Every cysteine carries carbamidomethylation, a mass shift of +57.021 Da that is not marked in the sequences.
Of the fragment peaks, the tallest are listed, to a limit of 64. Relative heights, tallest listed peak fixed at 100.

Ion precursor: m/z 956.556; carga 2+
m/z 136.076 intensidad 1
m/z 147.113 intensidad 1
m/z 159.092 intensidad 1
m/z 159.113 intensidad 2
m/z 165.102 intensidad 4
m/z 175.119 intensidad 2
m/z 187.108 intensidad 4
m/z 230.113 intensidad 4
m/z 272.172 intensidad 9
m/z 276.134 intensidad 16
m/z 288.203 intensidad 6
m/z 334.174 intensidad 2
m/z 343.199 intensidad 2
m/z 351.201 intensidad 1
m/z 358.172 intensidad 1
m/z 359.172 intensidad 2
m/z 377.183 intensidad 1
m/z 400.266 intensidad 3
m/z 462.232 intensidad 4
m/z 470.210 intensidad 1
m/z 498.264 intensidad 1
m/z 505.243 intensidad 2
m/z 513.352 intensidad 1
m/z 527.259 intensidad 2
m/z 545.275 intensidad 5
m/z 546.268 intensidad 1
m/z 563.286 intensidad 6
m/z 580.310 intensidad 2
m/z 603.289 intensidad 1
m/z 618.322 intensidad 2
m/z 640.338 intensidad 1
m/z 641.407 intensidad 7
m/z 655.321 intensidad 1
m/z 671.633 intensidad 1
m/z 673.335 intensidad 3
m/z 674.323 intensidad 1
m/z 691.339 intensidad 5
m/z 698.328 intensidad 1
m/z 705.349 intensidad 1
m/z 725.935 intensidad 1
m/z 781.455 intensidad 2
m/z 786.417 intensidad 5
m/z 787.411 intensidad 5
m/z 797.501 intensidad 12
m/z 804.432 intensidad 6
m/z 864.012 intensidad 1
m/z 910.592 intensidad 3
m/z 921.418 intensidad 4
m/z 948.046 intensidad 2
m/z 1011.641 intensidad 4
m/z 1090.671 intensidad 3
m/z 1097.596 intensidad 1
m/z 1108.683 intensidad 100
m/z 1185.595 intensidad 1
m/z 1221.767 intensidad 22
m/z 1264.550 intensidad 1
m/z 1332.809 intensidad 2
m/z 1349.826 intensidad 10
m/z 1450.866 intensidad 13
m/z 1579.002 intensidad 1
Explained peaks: 175.119 is y1, 272.172 is y2, 400.266 is y3, 513.352 is y4, 641.407 is y6, 797.501 is y8, 910.592 is y9, 1011.641 is y10, 1108.683 is y11, 1221.767 is y12, 1349.826 is y13, 1450.866 is y14, 725.935 is y14++, 187.108 is b2, 334.174 is b3, 462.232 is b4, 563.286 is b5, 691.339 is b6, 804.432 is b7, 1090.671 is y11-H2O, 1332.809 is y13-NH3, 781.455 is y15-NH3++, 545.275 is b5-H2O, 673.335 is b6-H2O, 674.323 is b6-NH3, 786.417 is b7-H2O, 787.411 is b7-NH3, 1097.596 is b10-H2O, 159.113 is a2, 948.046 is parent-NH3++, 230.113 is QT internal, 276.134 is FQ internal, 343.199 is TQL internal, 358.172 is QTQ internal, 359.172 is FQT-H2O internal, 377.183 is FQT internal, 505.243 is FQTQ internal
Call: SVFQTQLPTLGVGALKPR
Match confidence: 99%
Chemical formula: C87H146N24O24 | Calculated monoisotopic mass: 1911.0942 Da | Explained intensity: 87% | Bonds covered: 14 of 17 | Protein: Protein transport protein Sec24A (SEC24A, O95486) | Species: Homo sapiens | Observed mass: 1911.097 Da

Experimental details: Taxon: Homo sapiens. Sample details: run type: fraction series; strain: Hep3B; material: cells; health: hepatocellular carcinoma; method: Q Exactive, data-dependent LC-MS/MS; fraction: fraction 20. Precursors were fragmented using HCD.